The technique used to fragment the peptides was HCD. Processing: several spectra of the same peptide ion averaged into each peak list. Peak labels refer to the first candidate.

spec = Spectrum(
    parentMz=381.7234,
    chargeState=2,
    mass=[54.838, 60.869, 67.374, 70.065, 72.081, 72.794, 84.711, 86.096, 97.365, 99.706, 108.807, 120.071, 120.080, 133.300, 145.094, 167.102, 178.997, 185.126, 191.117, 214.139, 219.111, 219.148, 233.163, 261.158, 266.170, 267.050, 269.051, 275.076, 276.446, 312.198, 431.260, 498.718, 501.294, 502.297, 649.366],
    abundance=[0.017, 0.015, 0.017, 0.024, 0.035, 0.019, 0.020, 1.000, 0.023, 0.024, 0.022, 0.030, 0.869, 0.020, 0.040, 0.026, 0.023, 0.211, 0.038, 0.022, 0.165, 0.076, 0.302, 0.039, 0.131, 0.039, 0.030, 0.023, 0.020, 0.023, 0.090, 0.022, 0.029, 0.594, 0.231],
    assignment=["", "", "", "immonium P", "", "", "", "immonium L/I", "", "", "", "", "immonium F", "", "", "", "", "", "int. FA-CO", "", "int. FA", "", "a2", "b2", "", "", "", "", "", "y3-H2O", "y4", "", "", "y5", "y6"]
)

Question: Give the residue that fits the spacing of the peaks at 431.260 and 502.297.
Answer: The match is alanine (A): gap 71.037, residue mass 71.037.

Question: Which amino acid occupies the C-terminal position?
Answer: T = threonine.

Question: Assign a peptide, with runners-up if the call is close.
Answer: LFATPLT
Confidence: good, 90%
Lower-ranked matches: none in contention

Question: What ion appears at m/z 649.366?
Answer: That's y6 at m/z 649.366, in other words the last 6 residues (FATPLT), charge 1+.

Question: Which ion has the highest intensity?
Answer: m/z 86.096 is assigned as immonium L/I, that is, the immonium ion of leucine or isoleucine.

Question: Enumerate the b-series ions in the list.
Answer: b2.